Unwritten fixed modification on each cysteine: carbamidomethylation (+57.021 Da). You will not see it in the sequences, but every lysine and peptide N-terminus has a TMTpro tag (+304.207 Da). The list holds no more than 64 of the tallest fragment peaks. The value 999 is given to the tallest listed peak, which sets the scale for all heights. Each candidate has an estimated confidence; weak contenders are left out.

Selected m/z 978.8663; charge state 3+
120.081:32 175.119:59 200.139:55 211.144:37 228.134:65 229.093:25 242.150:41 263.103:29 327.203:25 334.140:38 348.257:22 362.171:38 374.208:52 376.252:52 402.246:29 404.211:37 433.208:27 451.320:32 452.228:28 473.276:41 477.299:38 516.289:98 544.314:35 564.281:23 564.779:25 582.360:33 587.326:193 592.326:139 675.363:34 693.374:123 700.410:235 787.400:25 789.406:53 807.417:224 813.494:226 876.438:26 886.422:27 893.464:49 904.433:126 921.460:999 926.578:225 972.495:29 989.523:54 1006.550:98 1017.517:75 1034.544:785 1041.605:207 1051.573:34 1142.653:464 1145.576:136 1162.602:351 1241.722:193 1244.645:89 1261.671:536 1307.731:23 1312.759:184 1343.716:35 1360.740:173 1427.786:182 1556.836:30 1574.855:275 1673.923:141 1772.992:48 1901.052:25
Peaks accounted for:
| m/z | ion |
|---|---|
| 921.460 | b6 |
| 1034.544 | b7 |
| 1261.671 | b9 |
| 1142.653 | y10 |
| 1162.602 | b8 |
| 1574.855 | y14 |
| 700.410 | y6 |
| 813.494 | y7 |
| 926.578 | y8 |
| 807.417 | b5 |
| 1041.605 | y9 |
| 587.326 | y5 |
| 1241.722 | y11 |
| 1312.759 | y12 |
| 1427.786 | y13 |
| 1360.740 | b10 |
| 1673.923 | y15 |
| 592.326 | b3 |
| 1145.576 | b8-NH3 |
| 904.433 | b6-NH3 |
| 693.374 | b4 |
| 1006.550 | a7 |
| 516.289 | y4 |
| 1244.645 | b9-NH3 |
| 1017.517 | b7-NH3 |
| 228.134 | internal-NI |
| 175.119 | y1 |
| 200.139 | internal-NI-CO |
| 789.406 | b5-H2O |
| 376.252 | b1 |
| 893.464 | a6 |
| 1772.992 | y16 |
| 242.150 | internal-IQ |
| 477.299 | b2 |
| 334.140 | internal-FDA |
| 362.171 | internal-VFD |
| 1343.716 | b10-NH3 |
| 675.363 | b4-H2O |
| 120.081 | imm. F |
| 1556.836 | y14-H2O |
| 263.103 | internal-FD |
| 402.246 | y3 |
| 433.208 | internal-VFDA |
| 229.093 | internal-NN |
| 1901.052 | y17 |
| 327.203 | internal-QVV |
| 348.257 | a1 |
Match: ATDTNNIQVVFDAVTDIIIANNLR
Assignment confidence: 99%
Modifications: only the fixed ones | Error: -0.4 ppm | Share of listed intensity explained: 93% | Bonds covered: 22 of 23 | From protein: Guanine nucleotide-binding protein G(o) subunit alpha (Gnao1, P59215) | Residues: 326-349 | Protein's organism: Rattus norvegicus | Neutral mass: 2933.577 Da | Specificity: one end was not made by the enzyme

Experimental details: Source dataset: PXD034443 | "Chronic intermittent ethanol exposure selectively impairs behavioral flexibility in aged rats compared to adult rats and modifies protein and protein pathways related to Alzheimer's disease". In terms of species, the sample is from Rattus norvegicus. Conditions of this sample: material: hippocampus; time: young adult (8 weeks old at start); tmt mix: ethanol gavage and water gavage rats; fraction: 13. Digestion was done with trypsin. Instrument: Q Exactive HF.